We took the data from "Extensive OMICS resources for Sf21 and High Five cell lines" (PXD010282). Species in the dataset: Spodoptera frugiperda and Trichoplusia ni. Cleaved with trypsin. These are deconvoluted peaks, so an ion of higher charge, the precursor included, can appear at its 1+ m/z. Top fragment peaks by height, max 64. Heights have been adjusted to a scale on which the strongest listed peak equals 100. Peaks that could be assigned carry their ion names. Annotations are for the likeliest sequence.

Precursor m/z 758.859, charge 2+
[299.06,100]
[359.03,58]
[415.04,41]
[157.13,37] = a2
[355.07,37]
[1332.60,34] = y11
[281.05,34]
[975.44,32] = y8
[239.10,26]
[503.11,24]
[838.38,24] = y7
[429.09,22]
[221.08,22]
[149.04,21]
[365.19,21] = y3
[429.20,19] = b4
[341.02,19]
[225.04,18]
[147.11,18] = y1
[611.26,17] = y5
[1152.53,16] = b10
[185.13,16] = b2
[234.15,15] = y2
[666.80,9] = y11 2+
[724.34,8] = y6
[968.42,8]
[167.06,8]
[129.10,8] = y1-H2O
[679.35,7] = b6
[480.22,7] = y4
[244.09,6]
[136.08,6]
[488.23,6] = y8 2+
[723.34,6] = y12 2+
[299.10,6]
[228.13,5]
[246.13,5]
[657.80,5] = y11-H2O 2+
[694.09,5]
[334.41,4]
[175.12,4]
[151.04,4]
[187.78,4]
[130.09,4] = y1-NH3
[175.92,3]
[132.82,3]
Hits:
#1 AIEDIHNLMN[Deamidated]MSK: 99%
Modifications: deamidation on N10
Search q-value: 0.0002
Precursor neutral mass: 1515.703 Da